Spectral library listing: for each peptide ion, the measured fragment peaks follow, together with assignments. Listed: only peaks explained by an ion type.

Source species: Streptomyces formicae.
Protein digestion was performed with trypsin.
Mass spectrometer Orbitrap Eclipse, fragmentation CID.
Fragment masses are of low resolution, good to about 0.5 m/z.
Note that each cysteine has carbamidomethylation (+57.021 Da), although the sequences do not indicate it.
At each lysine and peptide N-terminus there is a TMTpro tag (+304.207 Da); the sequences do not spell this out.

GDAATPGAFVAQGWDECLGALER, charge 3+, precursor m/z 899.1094
417.24 <332> y3
488.29 <173> y4
545.34 <501> y5
546.27 <151> y5 M+1
619.37 <249> b4
631.76 <122> b11²⁺
658.42 <156> y6
702.41 <160> b5-H2O
720.40 <1000> b5
721.40 <307> b5 M+1
724.85 <357> b13²⁺
799.48 <126> b6-H2O
818.35 <252> y7
819.38 <129> y7 M+1
945.50 <206> b8
947.43 <135> y8
1062.54 <257> y9
1063.56 <202> y9 M+1
1076.51 <130> b18²⁺
1092.59 <144> b9
1140.06 <135> b20²⁺
1191.60 <217> b10
1192.61 <202> b10 M+1
1197.06 <222> b21²⁺
1248.55 <158> y10
1249.58 <133> y10 M+1
1262.75 <176> b11
1263.68 <117> b11 M+1
1305.63 <326> y11
1390.74 <98> b12
1433.64 <106> y12
P(correct): 99%

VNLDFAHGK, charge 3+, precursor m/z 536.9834
323.21 <841> y3²⁺
358.76 <109> y4²⁺
373.71 <48> b4²⁺
432.28 <540> y5²⁺
451.35 <140> y1
489.83 <32> y6²⁺
508.36 <1000> y2
518.29 <56> b2
519.30 <24> b2 M+1
531.10 <230> precursor-H2O³⁺
551.38 <233> b7²⁺
579.82 <137> b8²⁺
631.45 <36> b3
645.40 <269> y3
646.26 <29> y3 M+1
716.44 <37> y4
746.49 <656> b4
747.47 <180> b4 M+1
893.55 <126> b5
894.54 <40> b5 M+1
964.59 <584> b6
965.53 <197> b6 M+1
P(correct): 99%

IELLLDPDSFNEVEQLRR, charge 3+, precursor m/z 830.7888
418.30 <36> b1
547.35 <36> b2
639.36 <380> y10²⁺
660.41 <48> b3
745.32 <1000> y12²⁺
773.47 <57> b4
774.45 <13> b4 M+1
886.63 <45> b5
887.51 <13> b5 M+1
1001.64 <692> b6
1002.61 <185> b6 M+1
1036.98 <29> y17²⁺
1158.59 <54> b17²⁺
1213.69 <84> b8
1214.66 <27> b8 M+1
1277.60 <21> y10
1489.70 <52> y12
1490.70 <25> y12 M+1
P(correct): 99%